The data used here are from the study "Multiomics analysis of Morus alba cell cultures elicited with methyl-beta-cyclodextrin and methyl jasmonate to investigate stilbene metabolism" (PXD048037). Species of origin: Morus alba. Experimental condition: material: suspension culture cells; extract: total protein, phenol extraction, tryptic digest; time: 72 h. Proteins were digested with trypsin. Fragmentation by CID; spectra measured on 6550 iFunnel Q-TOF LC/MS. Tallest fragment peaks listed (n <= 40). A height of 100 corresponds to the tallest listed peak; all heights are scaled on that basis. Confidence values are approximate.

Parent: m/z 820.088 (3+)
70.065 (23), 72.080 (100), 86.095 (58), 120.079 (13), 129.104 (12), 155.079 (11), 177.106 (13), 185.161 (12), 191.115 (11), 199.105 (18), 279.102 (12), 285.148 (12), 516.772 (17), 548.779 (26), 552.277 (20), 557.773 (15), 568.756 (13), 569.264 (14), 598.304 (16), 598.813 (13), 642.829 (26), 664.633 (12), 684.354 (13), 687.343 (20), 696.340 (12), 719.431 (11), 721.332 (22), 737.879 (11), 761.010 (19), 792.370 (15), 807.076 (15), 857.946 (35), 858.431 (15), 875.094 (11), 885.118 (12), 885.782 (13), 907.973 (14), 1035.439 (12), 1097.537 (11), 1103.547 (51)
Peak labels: y6+ = 721.332, y7+ = 792.370, y10+ = 1103.547, y10++ = 552.277, b6-H2O+ = 696.340, b10-NH3+ = 1097.537, imm. P = 70.065, imm. V = 72.080, imm. L/I = 86.095
First choice: WTVQQAAELSVAAPTIAASLDC(cam)R - about even, 60%; or something unlisted - about even, 40%